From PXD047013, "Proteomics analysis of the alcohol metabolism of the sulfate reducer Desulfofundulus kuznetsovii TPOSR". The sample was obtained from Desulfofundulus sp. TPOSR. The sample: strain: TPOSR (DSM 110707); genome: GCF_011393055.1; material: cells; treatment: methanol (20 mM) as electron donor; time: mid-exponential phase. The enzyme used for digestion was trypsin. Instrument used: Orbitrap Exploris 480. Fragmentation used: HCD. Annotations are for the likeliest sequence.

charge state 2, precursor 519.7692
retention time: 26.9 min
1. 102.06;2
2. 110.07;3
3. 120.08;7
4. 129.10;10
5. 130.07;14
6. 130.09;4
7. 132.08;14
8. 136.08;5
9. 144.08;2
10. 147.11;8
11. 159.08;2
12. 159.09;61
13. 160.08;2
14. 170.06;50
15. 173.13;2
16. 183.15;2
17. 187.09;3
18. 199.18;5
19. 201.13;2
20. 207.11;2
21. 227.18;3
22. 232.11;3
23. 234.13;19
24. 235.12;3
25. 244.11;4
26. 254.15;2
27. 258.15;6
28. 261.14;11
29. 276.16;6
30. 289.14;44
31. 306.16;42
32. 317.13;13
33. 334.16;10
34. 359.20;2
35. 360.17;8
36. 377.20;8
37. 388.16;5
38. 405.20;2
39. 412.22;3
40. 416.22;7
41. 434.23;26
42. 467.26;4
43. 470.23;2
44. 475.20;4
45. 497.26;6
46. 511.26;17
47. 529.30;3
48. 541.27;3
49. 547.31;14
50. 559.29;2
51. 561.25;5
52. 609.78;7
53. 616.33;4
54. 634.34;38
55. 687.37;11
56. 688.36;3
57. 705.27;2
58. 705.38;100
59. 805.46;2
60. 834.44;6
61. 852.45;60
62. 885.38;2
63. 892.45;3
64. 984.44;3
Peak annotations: 147.11: y1 +K | 276.16: y2 +E | 377.20: y3 +T | 434.23: y4 +G | 547.31: y5 +I | 634.34: y6 +S | 705.38: y7 +A | 852.45: y8 +F | 334.16: b2 +WF | 405.20: b3 +A | 129.10: y1-H2O | 130.09: y1-NH3 | 258.15: y2-H2O | 359.20: y3-H2O | 416.22: y4-H2O | 529.30: y5-H2O | 616.33: y6-H2O | 687.37: y7-H2O | 834.44: y8-H2O | 306.16: a2 | 511.26: parent-NH3++ | 159.08: int AS | 173.13: int SI-CO | 201.13: int SI | 102.06: E immonium | 120.08: F immonium | 159.09: W immonium
Assignment: WFASIGTEK
Certainty: very high
Theoretical neutral mass: 1037.5182 Da; Residues whose order the peaks leave open: none